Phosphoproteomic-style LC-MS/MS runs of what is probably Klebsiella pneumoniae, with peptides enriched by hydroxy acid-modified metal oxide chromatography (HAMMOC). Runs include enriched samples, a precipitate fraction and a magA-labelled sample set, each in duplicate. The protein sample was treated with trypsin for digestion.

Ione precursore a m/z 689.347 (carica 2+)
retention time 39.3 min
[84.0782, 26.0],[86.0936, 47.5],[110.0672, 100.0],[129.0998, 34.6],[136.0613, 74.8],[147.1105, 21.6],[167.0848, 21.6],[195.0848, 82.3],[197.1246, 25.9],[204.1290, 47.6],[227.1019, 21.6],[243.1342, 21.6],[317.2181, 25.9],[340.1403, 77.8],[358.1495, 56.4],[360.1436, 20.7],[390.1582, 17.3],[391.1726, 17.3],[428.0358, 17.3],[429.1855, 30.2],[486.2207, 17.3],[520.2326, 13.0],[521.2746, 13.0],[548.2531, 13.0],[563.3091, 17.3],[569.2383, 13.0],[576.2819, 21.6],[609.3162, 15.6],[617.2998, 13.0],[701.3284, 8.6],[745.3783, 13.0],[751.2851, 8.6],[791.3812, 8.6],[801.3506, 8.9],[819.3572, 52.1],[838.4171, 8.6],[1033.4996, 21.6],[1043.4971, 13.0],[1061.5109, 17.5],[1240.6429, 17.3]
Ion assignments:
147.1105 y1
204.1290 y2
317.2181 y3
1240.6429 y11
195.0848 b2
358.1495 b3
429.1855 b4
819.3572 b7
1061.5109 b9
129.0998 y1-H2O
340.1403 b3-H2O
801.3506 b7-H2O
1043.4971 b9-H2O
110.0672 a1
243.1342 int EL
486.2207 int NELE
84.0782 imm. K-NH3
86.0936 imm. L/I
Best candidate: HGYAFNELELGK, 99%
Calculated monoisotopic mass: 1376.6725 Da; Explained intensity: 63%; Cleavages seen: 8 of 11; Precursor neutral mass: 1376.679 Da